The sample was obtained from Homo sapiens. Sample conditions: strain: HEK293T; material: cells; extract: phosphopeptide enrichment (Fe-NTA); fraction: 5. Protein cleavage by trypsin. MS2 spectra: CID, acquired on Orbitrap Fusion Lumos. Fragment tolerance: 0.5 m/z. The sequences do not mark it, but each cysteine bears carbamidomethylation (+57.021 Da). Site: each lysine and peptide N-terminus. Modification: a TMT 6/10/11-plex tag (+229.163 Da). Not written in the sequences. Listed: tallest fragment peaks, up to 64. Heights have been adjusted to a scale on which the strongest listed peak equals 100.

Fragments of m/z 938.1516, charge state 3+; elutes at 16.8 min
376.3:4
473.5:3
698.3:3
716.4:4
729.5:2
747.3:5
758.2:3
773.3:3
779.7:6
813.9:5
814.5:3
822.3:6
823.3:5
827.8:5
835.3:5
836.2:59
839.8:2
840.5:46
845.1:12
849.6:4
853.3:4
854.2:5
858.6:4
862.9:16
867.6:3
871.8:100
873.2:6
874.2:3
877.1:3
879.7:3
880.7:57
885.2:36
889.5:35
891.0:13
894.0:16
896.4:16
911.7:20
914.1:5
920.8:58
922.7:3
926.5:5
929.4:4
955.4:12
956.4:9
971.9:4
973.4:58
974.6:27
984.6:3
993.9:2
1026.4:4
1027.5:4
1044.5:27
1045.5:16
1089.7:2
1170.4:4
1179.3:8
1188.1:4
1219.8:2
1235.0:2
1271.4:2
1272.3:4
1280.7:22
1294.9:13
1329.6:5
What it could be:
  QNSTLVGDKRS[Phospho]DPEQNEK | likely, 80%
  QNS[Phospho]TLVGDKRSDPEQNEK | unlikely, 15%
Source protein: ATPase family AAA domain-containing protein 2 (ATAD2, Q6PL18)
Location: 1129-1146
Precursor neutral mass: 2811.433 Da
Labelled peaks for the leading candidate: 871.8 [b12-H3PO4^2]; 836.2 [y10-H3PO4^2]; 973.4 [y6]; 920.8 [b12^2]; 885.2 [y10^2]; 1044.5 [b8]; 974.6 [y6 isotope]; 911.7 [b12-H2O^2 or b7-H2O]; 862.9 [b11^2]; 1045.5 [b8 isotope]; 955.4 [y6-H2O]; 956.4 [y6-H2O isotope]; 1179.3 [y17-H3PO4^2]; 813.9 [b11-H3PO4^2]; 747.3 [y4]; 1170.4 [b17-H3PO4^2]; 1027.5 [b8-NH3]; 376.3 [y1]; 984.6 [b14-H3PO4^2]